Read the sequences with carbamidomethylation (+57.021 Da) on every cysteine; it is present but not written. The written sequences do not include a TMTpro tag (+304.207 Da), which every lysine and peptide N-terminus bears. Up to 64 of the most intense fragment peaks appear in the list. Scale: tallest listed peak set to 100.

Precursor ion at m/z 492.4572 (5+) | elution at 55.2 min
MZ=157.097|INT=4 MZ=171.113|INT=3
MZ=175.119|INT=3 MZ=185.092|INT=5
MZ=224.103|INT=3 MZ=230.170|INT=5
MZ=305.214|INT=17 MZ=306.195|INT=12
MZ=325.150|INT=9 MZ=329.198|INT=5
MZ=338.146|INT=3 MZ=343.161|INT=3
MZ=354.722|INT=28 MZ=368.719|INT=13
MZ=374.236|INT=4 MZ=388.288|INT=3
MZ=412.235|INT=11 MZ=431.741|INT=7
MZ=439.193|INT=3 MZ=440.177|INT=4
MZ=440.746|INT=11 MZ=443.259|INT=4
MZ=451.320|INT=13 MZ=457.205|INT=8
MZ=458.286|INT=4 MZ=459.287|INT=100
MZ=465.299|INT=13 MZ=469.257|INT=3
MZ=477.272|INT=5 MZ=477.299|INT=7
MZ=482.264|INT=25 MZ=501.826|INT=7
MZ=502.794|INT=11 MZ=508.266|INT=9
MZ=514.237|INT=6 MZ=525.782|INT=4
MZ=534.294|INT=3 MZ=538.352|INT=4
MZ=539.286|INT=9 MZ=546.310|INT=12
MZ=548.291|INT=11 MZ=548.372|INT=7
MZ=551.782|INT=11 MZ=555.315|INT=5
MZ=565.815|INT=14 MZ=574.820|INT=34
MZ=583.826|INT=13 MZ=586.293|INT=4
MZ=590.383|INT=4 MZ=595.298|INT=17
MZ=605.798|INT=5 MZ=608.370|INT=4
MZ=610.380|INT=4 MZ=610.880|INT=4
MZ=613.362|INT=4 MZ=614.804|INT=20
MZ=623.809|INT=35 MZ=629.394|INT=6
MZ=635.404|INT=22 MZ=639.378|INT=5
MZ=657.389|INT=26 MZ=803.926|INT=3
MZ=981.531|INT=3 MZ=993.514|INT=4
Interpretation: PGPTPSGTNVGSSGRS[Phospho]PSK
Probability: 80%
Not ruled out: PGPTPS[Phospho]GTNVGSSGRSPSK, 15%; PGPTPSGTNVGSS[Phospho]GRSPSK, 5%
Protein's organism: Mus musculus | Neutral mass: 2457.250 Da
Fragment ions (first sequence): 157.097 internal VG, 185.092 internal PS, 305.214 whole tag, 343.161 internal TPSG, 451.320 y1, 457.205 internal PSGTN, 459.287 b2, 502.794 y7-H3PO4++, 508.266 y6++, 538.352 y2, 546.310 y8-H3PO4++, 551.782 y7++, 574.820 y9-H3PO4++, 586.293 y8-H2O++, 595.298 y8++, 614.804 y9-H2O++, 623.809 y9++, 629.394 a4, 635.404 y3, 639.378 b4-H2O, 657.389 b4, 803.926 y14-H3PO4++, 981.531 b8-H2O

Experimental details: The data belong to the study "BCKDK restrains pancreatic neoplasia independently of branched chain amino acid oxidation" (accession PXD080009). The sample was prepared from Mus musculus. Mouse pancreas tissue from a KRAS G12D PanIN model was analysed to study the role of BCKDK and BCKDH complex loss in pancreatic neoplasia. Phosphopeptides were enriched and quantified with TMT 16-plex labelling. The sample: material: pancreas tissue; extract: phosphopeptide enrichment (Fe-NTA). Peptides were produced with trypsin as the protease. MS/MS on Orbitrap Fusion Lumos, fragmentation by HCD.